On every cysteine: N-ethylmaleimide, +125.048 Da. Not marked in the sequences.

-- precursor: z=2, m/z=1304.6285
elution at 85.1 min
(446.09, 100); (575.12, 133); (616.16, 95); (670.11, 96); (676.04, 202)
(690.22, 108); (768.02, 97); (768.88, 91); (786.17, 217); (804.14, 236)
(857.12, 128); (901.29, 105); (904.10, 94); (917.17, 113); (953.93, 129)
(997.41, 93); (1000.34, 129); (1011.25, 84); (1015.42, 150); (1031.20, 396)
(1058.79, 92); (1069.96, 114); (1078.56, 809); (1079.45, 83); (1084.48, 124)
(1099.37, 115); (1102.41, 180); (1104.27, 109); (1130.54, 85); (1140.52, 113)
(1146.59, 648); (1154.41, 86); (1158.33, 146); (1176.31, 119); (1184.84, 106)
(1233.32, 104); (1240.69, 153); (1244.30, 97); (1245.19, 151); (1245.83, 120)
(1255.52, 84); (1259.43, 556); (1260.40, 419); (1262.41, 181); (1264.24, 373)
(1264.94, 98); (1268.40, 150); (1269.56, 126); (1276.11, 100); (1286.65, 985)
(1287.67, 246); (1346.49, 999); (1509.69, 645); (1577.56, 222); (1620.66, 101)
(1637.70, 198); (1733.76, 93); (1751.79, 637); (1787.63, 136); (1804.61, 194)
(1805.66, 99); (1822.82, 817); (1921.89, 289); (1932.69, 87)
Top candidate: VSGDVNDVANQYSLDNLQTEVTAR (confidence 0.99)
Modified residues: none; Calculated mass: 2607.2413 Da; Precursor error: +0.5 ppm; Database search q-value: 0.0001; Precursor neutral mass: 2607.242 Da; Stretches of unproven order: V1-D7, V21-R24
Fragment matches: y12 = 1346.49, y16 = 1822.82, y10 = 1146.59, y13 = 1509.69, y15 = 1751.79, y11 = 1259.43, y11 isotope = 1260.40, y9 = 1031.20, y17 = 1921.89, y7 = 804.14, b15 = 1577.56, b8 = 786.17, y6 = 676.04, y14 = 1637.70, b17 = 1804.61, b12 = 1262.41, b17-NH3 = 1787.63, y5 = 575.12, b9 = 857.12, b11 = 1099.37, y8 = 917.17, y14-NH3 = 1620.66, y4 = 446.09, b17 isotope = 1805.66, b8-H2O = 768.02, b12-H2O = 1244.30, b7-NH3 = 670.11, y15-H2O = 1733.76, b18 = 1932.69

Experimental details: Digest: trypsin. Fragmentation by CID; spectra measured on Orbitrap Fusion Lumos. Low-resolution MS/MS; allow 0.5 m/z on fragment masses.